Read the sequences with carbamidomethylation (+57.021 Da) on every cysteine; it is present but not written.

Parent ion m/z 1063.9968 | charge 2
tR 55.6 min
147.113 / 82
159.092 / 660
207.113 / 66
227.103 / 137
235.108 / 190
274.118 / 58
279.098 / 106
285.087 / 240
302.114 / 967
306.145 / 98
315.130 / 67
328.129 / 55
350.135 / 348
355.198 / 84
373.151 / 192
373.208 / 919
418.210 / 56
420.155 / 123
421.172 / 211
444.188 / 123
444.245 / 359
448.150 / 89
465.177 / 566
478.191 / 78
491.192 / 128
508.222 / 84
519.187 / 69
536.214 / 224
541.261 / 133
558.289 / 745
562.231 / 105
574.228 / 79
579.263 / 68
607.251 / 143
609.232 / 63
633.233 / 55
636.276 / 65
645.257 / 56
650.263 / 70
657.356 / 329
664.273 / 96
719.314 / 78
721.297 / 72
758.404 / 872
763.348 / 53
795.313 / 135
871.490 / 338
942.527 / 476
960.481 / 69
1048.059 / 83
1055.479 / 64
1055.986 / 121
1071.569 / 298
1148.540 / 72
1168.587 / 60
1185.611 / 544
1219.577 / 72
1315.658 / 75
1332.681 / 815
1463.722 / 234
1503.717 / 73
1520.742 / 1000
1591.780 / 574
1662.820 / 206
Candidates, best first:
#1 WDYAAGMFNEAITVNAPEK: 0.99
Mods: none
Monoisotopic mass: 2125.9779 Da
Precursor mass error: +0.5 ppm
Intensity explained: 85%
Backbone bonds with an ion: 16 of 18
Taxon: Synechocystis sp.
Measured neutral mass: 2125.979 Da
Stretches of unproven order: W1-D2, P17-E18
Assignments: y1+ at 147.113, imm W at 159.092, YA-CO internal at 207.113, PE internal at 227.103, YA internal at 235.108, a2+ at 274.118, DY internal at 279.098, b2+ at 302.114, YAA internal at 306.145, NEA internal at 315.130, DYA internal at 350.135, y3-H2O+ at 355.198, y3+ at 373.208, DYAA internal at 421.172, y4+ at 444.245, b3+ at 465.177, a4+ at 508.222, b4+ at 536.214, y5-NH3+ at 541.261, y5+ at 558.289, b5+ at 607.251, a6+ at 636.276, y6+ at 657.356, b6+ at 664.273, y7+ at 758.404, b7+ at 795.313, y8+ at 871.490, y9+ at 942.527, p-NH3++ at 1055.479, p-NH3++ M+1 at 1055.986, y10+ at 1071.569, y11-NH3+ at 1168.587, y11+ at 1185.611, y12-NH3+ at 1315.658, y12+ at 1332.681, y13+ at 1463.722, y14-NH3+ at 1503.717, y14+ at 1520.742, y15+ at 1591.780, y16+ at 1662.820

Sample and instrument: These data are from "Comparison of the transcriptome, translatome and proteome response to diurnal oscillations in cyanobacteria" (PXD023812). The sample is from Synechocystis sp. PCC 6803 substr. GT-I. For digestion, trypsin was used. The peptide ions were fragmented by HCD; the mass spectrometer was Q Exactive HF.